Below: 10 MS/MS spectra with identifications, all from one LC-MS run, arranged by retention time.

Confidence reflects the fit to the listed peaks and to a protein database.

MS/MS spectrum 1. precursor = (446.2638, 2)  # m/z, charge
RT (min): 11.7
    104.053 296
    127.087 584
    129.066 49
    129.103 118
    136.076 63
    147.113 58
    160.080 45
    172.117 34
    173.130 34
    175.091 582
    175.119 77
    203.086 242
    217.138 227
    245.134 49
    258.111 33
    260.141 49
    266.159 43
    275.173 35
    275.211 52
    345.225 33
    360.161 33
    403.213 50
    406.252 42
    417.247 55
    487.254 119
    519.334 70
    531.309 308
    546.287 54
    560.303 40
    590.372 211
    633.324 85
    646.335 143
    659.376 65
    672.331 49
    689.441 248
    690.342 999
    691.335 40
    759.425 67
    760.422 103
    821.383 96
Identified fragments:
147.113 → y1 +K
275.211 → y2 +K
406.252 → y3 +M
519.334 → y4 +I
590.372 → y5 +A
689.441 → y6 +V
345.225 → y6^2
203.086 → b2 +AM
129.103 → y1-H2O
175.091 → a2
104.053 → imm M
Possible identities:
  AMVAIMKK: 0.99
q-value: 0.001; Order taken from the database: A1-M2

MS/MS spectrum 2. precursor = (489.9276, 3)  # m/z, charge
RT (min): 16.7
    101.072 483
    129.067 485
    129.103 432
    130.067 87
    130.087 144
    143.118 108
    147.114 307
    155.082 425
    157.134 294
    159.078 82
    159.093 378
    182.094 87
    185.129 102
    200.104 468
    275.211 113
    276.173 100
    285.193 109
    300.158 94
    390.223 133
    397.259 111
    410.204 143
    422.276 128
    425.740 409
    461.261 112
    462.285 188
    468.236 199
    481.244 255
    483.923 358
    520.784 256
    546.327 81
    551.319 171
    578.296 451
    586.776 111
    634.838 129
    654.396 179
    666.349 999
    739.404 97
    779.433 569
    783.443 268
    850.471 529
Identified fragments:
147.114 → y1 +K
397.259 → y3 +HL
654.396 → y5 +EK
783.443 → y6 +E
520.784 → y8^2 +AW
578.296 → y9^2 +D
634.838 → y10^2 +L
200.104 → b2 +QA
129.103 → y1-H2O
130.087 → y1-NH3
182.094 → b2-H2O
410.204 → b4-H2O
481.244 → b5-H2O
101.072 → a1
285.193 → a3
483.923 → precursor-H2O^3
157.134 → internal AL-CO
185.129 → internal AL
300.158 → internal ALD
159.093 → imm W
Possible identities:
  QALDAWEEKHLK: 0.99
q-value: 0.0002; Order taken from the database: Q1-A2, A5-W6, E8-K9, H10-L11

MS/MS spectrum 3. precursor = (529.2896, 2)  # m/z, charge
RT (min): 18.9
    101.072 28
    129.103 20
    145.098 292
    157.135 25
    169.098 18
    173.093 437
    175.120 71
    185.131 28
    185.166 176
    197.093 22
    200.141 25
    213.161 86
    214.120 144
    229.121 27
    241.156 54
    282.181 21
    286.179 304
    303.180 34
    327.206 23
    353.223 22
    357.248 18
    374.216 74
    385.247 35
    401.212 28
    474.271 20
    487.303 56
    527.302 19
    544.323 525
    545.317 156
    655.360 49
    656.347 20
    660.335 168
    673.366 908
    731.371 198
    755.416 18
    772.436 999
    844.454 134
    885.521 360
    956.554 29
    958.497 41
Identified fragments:
175.120 → y1 +R
474.271 → y4 +EAV
660.335 → y6 +DA
731.371 → y7 +A
844.454 → y8 +L
958.497 → y9 +N
214.120 → b2 +VN
327.206 → b3 +L
527.302 → y5-H2O
197.093 → b2-NH3
Possible identities:
  VNLADAEAVR: 0.90
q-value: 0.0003; Order taken from the database: D5-A6, E7-V9
Probable co-eluting peptide: TAIVEGLAQR, 2+, precursor 529.31. Ions: b2 173.093, b3 286.179, y2 303.180, y3 374.216, b4 385.247, y4 487.303, y5 544.323, y6 673.366, y7 772.436, y8 885.521, y9 956.554

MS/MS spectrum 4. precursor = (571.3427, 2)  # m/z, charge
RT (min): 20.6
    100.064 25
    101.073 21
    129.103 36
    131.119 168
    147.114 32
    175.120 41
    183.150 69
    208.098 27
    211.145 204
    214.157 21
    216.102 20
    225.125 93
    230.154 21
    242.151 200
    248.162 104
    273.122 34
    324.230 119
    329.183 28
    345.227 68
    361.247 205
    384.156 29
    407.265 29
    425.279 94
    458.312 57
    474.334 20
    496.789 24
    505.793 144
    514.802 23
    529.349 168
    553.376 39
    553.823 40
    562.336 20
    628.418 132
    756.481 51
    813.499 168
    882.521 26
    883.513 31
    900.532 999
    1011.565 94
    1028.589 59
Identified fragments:
175.120 → y1 +R
345.227 → y3 +GL
458.312 → y4 +L
529.349 → y5 +A
628.418 → y6 +V
756.481 → y7 +Q
813.499 → y8 +G
900.532 → y9 +S
1028.589 → y10 +Q
514.802 → y10^2
242.151 → b2 +IQ
329.183 → b3 +S
882.521 → y9-H2O
883.513 → y9-NH3
1011.565 → y10-NH3
505.793 → y10-H2O^2
225.125 → b2-NH3
214.157 → a2
562.336 → precursor-H2O^2
273.122 → internal QSG
Possible identities:
  IQSGQVALGLR: 0.99
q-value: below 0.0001; Order taken from the database: G9-L10

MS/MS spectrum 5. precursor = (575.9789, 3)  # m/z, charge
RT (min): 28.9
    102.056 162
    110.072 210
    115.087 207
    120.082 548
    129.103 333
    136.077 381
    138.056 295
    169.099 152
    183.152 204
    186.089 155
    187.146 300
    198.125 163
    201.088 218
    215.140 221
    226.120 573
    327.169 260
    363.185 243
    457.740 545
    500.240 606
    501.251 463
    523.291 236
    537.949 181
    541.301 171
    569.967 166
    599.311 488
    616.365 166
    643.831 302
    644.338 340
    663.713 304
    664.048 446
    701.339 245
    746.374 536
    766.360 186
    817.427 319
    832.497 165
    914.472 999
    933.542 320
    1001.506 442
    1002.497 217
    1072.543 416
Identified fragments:
363.185 → y3 +MGR
500.240 → y4 +H
599.311 → y5 +V
746.374 → y6 +F
817.427 → y7 +A
914.472 → y8 +P
457.740 → y8^2
1001.506 → y9 +S
501.251 → y9^2
1072.543 → y10 +A
226.120 → b2 +PQ
327.169 → b3 +T
541.301 → b5 +LT
523.291 → b5-H2O
198.125 → a2
169.099 → internal PA
187.146 → internal TL-CO
215.140 → internal TL
110.072 → imm H
120.082 → imm F
Possible identities:
  PQTLTLASPAFVHMGR: 0.99
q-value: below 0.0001; Order taken from the database: P1-Q2, L4-T5, M14-R16

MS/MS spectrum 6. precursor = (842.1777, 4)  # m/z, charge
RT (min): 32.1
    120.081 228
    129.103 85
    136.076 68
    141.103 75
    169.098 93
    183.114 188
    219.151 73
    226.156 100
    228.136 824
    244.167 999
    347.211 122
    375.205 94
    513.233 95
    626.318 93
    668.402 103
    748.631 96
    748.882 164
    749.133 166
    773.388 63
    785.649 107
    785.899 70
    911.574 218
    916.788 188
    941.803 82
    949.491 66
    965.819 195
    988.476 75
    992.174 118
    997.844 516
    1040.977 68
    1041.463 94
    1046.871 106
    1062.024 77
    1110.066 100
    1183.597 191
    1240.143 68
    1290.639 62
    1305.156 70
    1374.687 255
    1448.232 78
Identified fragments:
244.167 → y2 +PK
911.574 → y8
949.491 → y17^2
1110.066 → y20^2 +SYA
1183.597 → y21^2 +F
1240.143 → y22^2 +L
941.803 → y25^3 +SQE
997.844 → y27^3 +PA
1046.871 → y28^3 +F
228.136 → b3 +GAV
375.205 → b4 +F
129.103 → y1-H2O
226.156 → y2-H2O
1374.687 → b26-H2O^2
347.211 → a4
141.103 → internal PA-CO
169.098 → internal PA
513.233 → internal PASQE
626.318 → internal PASQEL
668.402 → internal PTLKLD
120.081 → imm F
136.076 → imm Y
Possible identities:
  GAVFPASQELFSYAYGKEGEDHAPTLKLDPK: 0.90
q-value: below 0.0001; Order taken from the database: G1-V3, P5-A6, S7-E9, S12-A14, Y15-A23, P24-D29, P30-K31

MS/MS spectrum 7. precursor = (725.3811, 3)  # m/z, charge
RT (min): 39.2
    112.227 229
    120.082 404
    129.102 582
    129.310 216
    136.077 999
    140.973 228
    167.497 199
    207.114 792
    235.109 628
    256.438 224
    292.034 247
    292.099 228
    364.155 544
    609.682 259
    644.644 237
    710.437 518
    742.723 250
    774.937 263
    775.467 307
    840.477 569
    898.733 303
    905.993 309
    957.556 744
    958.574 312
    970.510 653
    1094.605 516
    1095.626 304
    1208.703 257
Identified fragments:
957.556 → y8
1094.605 → y9 +H
710.437 → y12^2 +LVI
774.937 → y13^2 +E
840.477 → y14^2 +M
905.993 → y15^2 +M
970.510 → y16^2 +E
235.109 → b2 +YA
364.155 → b3 +E
129.102 → y1-H2O
207.114 → a2
136.077 → imm Y
Possible identities:
  YAEMMELVIHPILREMAK: 0.90
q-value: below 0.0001; Order taken from the database: Y1-A2, L7-I9, P11-K18

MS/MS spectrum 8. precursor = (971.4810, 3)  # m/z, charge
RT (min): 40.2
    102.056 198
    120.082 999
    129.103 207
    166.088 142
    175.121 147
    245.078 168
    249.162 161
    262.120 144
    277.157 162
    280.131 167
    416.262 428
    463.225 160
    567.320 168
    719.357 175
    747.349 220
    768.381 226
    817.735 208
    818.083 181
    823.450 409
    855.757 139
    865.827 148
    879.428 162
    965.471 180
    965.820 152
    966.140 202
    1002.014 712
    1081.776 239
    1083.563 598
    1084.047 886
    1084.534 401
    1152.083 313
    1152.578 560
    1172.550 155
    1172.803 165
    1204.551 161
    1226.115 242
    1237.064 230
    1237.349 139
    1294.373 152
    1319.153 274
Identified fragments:
175.121 → y1 +R
416.262 → y4 +GAL
567.320 → y9^2
823.450 → y15^2
1002.014 → y19^2
1083.563 → y20^2 +Y
1152.083 → y21^2 +H
855.757 → y23^3 +DF
879.428 → y24^3 +A
277.157 → b2 +YL
463.225 → b4 +AD
747.349 → b6 +FH
249.162 → a2
719.357 → a6
965.471 → precursor-H2O^3
965.820 → precursor-NH3^3
120.082 → imm F
1152.578 → y21^2 13C
Possible identities:
  YLADFHYGNADIGGGIDRFWLDGALR: 0.90
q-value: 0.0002; Order taken from the database: Y1-L2, G8-D11, I12-D17, R18-D22, G23-L25

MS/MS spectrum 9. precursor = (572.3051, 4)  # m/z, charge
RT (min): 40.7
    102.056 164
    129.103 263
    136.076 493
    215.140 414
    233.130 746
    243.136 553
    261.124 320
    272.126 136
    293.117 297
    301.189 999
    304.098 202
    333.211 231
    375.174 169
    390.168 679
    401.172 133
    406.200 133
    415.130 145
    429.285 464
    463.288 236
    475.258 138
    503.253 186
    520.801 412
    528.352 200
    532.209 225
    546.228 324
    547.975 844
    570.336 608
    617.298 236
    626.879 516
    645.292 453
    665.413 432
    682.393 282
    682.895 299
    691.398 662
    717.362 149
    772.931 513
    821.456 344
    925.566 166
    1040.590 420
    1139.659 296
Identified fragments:
301.189 → y3 +PGK
429.285 → y4 +K
528.352 → y5 +V
665.413 → y6 +H
333.211 → y6^2
925.566 → y8 +FL
463.288 → y8^2
1040.590 → y9 +D
520.801 → y9^2
1139.659 → y10 +V
570.336 → y10^2
626.879 → y11^2 +I
691.398 → y12^2 +E
772.931 → y13^2 +Y
821.456 → y14^2 +P
547.975 → y14^3
243.136 → b2 +IE
546.228 → b5 +MDG
645.292 → b6 +V
129.103 → y1-H2O
682.393 → y12-H2O^2
215.140 → a2
617.298 → a6
233.130 → internal PY-CO
261.124 → internal PY
272.126 → internal DGV
293.117 → internal YE
304.098 → internal MDG
390.168 → internal PYE
406.200 → internal YEI
475.258 → internal IVDF
503.253 → internal PYEI
102.056 → imm E
136.076 → imm Y
682.895 → y12-H2O^2 13C
Possible identities:
  IEMDGVPYEIVDFLHVKPGK: 0.99
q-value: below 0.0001; Order taken from the database: I1-E2, M3-G5, F13-L14, P18-K20

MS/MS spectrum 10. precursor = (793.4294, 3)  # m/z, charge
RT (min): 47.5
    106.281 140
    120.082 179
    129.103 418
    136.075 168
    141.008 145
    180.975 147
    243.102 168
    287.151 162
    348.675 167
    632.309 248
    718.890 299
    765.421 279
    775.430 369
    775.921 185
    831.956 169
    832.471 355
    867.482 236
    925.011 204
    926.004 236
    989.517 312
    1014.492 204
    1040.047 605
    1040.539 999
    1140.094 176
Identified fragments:
718.890 → y13^2
775.430 → y14^2 +I
831.956 → y15^2 +I
867.482 → y16^2 +A
925.011 → y17^2 +D
989.517 → y18^2 +E
1040.047 → y19^2 +T
1140.094 → y21^2 +SI
136.075 → imm Y
Possible identities:
  VSITEDAIIAAAELSDRYITAR: 0.90
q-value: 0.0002; Order taken from the database: S2-I3, A10-R22

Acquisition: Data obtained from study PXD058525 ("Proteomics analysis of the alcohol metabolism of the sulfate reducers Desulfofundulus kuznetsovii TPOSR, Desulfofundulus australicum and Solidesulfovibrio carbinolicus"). Label-free proteomics of sulfate-reducing bacteria grown on different alcohols as electron donors, with lactate as a non-alcohol control, to identify the alcohol dehydrogenases and aldehyde oxidoreductases used. Desulfofundulus kuznetsovii TPOSR was grown on methanol, ethanol, propanediols, butanol, pentanol and heptanol, with and without cobalt and vitamin B12. Desulfofundulus australicum and Solidesulfovibrio carbinolicus were grown on methanol, ethanol and lactate, in biological triplicates. Sample details: material: cells; genotype: wild type; treatment: electron donor: ethanol; dose: 20 mM; medium: sulfate basal medium with cobalt and vitamin B12; time: mid-exponential phase. Digestion: trypsin. Mass spectrometer: Orbitrap Exploris 480. Fragmentation method: HCD.